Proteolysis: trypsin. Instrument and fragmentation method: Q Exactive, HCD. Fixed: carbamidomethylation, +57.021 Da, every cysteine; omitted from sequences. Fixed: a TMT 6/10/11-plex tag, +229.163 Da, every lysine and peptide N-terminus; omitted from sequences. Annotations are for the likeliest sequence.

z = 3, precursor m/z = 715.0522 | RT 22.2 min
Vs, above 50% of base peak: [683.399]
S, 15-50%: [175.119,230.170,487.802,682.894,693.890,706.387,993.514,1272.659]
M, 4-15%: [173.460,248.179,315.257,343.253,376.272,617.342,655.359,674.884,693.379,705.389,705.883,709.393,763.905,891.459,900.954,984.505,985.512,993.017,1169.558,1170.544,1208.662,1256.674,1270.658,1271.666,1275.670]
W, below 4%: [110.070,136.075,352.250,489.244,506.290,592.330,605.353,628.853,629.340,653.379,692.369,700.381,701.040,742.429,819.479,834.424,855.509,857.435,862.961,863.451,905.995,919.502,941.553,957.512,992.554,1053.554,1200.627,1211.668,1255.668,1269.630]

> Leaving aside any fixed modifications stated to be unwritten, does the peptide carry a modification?
No modification to report.

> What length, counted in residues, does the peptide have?
15 residues in total.

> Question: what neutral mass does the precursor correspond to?
The value is 2142.135 Da, the product of (m/z − 1.00728) and 3.

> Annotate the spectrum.
175.119	y1
617.342	y5
487.802	y6²⁺
655.359	y9²⁺
857.435	y13²⁺
900.954	y14²⁺
343.253	b1
705.389	b5
834.424	b6
891.459	b7
1169.558	b9
763.905	b10²⁺
862.961	b12²⁺
919.502	b13²⁺
315.257	a1
693.379	int GYDK
136.075	imm. Y
230.170	tag ion

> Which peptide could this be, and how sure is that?
LSSSTEGYDKPTLMR (0.99)